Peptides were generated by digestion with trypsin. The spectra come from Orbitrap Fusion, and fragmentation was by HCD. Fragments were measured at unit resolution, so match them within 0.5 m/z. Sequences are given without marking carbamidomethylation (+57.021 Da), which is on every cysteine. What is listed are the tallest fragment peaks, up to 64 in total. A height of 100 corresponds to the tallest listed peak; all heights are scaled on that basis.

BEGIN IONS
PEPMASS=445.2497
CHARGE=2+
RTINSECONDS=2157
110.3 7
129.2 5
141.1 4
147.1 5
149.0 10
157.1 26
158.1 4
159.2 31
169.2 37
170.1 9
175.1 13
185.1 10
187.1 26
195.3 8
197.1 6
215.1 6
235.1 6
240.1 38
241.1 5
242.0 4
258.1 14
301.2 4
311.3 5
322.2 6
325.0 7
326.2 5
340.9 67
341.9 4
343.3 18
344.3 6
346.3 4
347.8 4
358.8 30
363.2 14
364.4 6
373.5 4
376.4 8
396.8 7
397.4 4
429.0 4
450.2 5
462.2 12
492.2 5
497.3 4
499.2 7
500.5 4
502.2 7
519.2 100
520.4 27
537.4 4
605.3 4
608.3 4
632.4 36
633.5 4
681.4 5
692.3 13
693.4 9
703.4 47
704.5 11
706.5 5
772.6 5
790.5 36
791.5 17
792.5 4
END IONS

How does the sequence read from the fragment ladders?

A neutral mass of 888.485 Da follows from the precursor at m/z 445.2497 with charge 2+.

From the C-terminus, the y series, with water plus one proton (19.018) as its origin:
y1 175.1: +156.1 = R
y3 363.2: +188.1 = a gap consistent with G + M, or S + T
y4 462.2: +99.0 = V
y5 519.2: +57.0 = G
y6 632.4: +113.2 = L/I
y7 703.4: +71.0 = A
y8 790.5: +87.1 = S
What remains between the final y ion and the whole peptide (MH+)? 99.0 = V

b ladder (N-terminus first), start = proton (1.007):
b? 187.1: +186.1 = a gap consistent with W, or A + D, or E + G, or S + V
b? 258.1: +71.0 = A

What the steps support is VSALGV<gap 188.1>R; they leave the rest open. Leu and Ile weigh the same, so both are written L.

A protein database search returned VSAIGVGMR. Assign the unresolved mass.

GM weighs 188.062, for the gap of 188.1.
Calculated mass 888.485 Da; observed 888.485 Da.

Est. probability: 0.99
Assigned peaks:
ion	m/z
y1-18	157.1
a2	159.2
b2-18	169.2
y1	175.1
b2	187.1
b3-18	240.1
b3	258.1
y3	363.2
y4	462.2
y5	519.2
y5 13C	520.4
y6	632.4
y6 13C	633.5
y7	703.4
y7 13C	704.5
y8	790.5
y8 13C	791.5